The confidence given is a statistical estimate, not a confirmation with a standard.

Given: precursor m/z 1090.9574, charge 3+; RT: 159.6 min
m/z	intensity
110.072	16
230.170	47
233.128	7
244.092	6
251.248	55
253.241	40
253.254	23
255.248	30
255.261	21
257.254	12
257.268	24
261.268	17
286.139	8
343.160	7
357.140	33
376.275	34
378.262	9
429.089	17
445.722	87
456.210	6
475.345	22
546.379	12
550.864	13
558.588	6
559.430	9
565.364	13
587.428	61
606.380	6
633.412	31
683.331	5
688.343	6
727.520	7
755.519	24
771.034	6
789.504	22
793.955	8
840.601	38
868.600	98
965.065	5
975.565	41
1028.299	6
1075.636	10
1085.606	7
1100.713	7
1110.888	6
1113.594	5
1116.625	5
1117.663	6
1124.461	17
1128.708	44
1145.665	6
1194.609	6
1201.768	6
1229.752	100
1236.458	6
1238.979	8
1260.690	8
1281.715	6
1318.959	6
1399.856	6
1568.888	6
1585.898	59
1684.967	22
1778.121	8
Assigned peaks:
1229.752 → b7
868.600 → b4
587.428 → b1
1585.898 → b11
230.170 → cleaved tag
1128.708 → b6
975.565 → y8
840.601 → a4
376.275 → y1
357.140 → PGSD internal
633.412 → y4
755.519 → b3
789.504 → y6
475.345 → y2
1684.967 → b12
546.379 → y3
378.262 → b3^2
559.430 → a1
793.955 → y15^2
286.139 → DVA internal
1260.690 → y11
727.520 → a3
343.160 → TPGS internal
1568.888 → b11-NH3
1201.768 → a7
606.380 → b7-H2O^2
456.210 → PGSDV internal
1145.665 → y10
244.092 → GEG internal
Top hit: (tmt)-K(tmt)PALPYTPGSDVAGVVDAVGEGVSAVK(tmt)
Probability: 99%
Not ruled out: nothing close
Modified residues: a TMT 6/10/11-plex tag on the N-terminus, a TMT 6/10/11-plex tag on K1 and a TMT 6/10/11-plex tag on K27
Calculated mass: 3269.8480 Da
Mass error: +0.7 ppm
Matched intensity: 60%
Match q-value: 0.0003

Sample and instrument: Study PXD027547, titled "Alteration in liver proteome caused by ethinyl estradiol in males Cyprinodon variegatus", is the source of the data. The specimen is from Cyprinodon variegatus. Conditions of this sample: run type: fraction series; material: liver; sex: male; TMT mix: 5 ethinyl estradiol 100 ng/L pools and 5 solvent control (DMSO) pools; time: 7 days exposure. The sample was digested using trypsin. Instrument used: LTQ Orbitrap Elite.